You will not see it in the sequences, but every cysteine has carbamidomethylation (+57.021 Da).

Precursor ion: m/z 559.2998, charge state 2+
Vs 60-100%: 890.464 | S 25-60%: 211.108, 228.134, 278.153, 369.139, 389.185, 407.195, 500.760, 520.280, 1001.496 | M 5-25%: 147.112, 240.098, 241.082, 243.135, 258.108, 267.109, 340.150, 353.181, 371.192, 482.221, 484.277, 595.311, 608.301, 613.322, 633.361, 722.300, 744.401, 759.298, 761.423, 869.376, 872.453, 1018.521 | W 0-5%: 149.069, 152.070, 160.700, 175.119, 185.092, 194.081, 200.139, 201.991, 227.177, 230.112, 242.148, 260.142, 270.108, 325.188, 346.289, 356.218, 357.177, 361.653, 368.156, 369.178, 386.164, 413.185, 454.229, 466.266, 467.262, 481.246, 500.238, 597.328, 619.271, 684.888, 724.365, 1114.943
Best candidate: VQEQLLEMK (firm, 99%)
Mods: none; Matched intensity: 74%; Backbone bonds with an ion: 8 of 8; Source protein: Phospholipase D family protein (Bd1516, Q6MMV7); Location: 146-154; Order taken from the database: none
Marked peaks:
y1	147.11
a2	200.14
b2-NH3	211.11
int LL	227.18
b2	228.13
int QE-CO	230.11
int QE-H2O	240.10
int QL	242.15
int LE	243.14
int QE	258.11
y2-H2O	260.14
y2	278.15
b3-NH3	340.15
int EQL-H2O	353.18
int LLE	356.22
b3	357.18
int QEQ-H2O	368.16
int EQL	371.19
int QEQ	386.16
y3-H2O	389.19
y3	407.20
int EQLL	484.28
y8-H2O 2+	500.76
y4	520.28
y5	633.36
y6-NH3	744.40
y6	761.42
y7-H2O	872.45
y7	890.46
y8-NH3	1001.50
y8	1018.52

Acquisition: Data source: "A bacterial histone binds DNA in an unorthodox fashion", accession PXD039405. The sample: organism: Bdellovibrio bacteriovorus; material: cells; extract: whole cell extract; method: Q Exactive, HCD, 120 min gradient. Proteins were cut into peptides with trypsin. Fragmentation technique: HCD.